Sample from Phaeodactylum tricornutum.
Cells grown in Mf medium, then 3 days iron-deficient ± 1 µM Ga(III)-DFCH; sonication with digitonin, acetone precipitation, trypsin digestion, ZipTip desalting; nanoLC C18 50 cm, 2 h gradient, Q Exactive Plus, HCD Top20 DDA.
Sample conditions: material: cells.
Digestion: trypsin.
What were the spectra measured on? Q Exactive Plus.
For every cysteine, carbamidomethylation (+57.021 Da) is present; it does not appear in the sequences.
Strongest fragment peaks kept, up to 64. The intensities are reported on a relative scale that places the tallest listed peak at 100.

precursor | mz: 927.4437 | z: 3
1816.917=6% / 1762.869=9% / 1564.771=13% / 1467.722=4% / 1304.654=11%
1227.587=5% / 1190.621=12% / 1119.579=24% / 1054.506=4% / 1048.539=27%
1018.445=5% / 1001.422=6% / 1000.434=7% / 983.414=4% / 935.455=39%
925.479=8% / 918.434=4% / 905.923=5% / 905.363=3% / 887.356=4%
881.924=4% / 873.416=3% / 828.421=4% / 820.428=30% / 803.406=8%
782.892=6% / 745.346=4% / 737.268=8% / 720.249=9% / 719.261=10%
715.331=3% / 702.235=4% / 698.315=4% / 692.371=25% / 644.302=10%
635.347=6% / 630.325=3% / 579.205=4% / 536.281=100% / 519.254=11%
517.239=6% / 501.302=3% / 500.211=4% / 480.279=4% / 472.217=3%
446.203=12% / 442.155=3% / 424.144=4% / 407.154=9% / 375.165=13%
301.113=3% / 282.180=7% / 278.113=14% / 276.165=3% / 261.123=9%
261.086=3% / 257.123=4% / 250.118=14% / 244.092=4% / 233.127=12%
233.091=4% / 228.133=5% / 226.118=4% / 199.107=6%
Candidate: NYEGDGTPALPTPYNAAIDQGVPYTR, 0.99
Chemical formula: C123H182N32O42
Error: +0.1 ppm
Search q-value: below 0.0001
Precursor neutral mass: 2779.309 Da
Order not fixed by the main ion series: N1-Y2, G4-D5, G6-T7, P8-A9, P11-T12, P23-Y24, T25-R26
Annotation: int TP at 199.107, int PY-CO at 233.127, int DQ at 244.092, a2 at 250.118, int NAA at 257.123, b2-NH3 at 261.086, int PY at 261.123, y2 at 276.165, b2 at 278.113, int PAL at 282.180, int DQG at 301.113, int PYN at 375.165, b3 at 407.154, int PYNA at 446.203, int PALPT at 480.279, int PYNAA at 517.239, y4-NH3 at 519.254, y4 at 536.281, b5 at 579.205, int PYNAAI at 630.325, y5 at 635.347, int PTPYNA at 644.302, y6 at 692.371, b7-H2O at 719.261, b7-NH3 at 720.249, b7 at 737.268, y14²⁺ at 782.892, y7-NH3 at 803.406, y7 at 820.428, b9-H2O at 887.356, b9 at 905.363, y8-NH3 at 918.434, y8 at 935.455, b10-H2O at 1000.434, b10-NH3 at 1001.422, b10 at 1018.445, y9 at 1048.539, y10 at 1119.579, y11 at 1190.621, y12 at 1304.654, y13 at 1467.722, y14 at 1564.771, y16 at 1762.869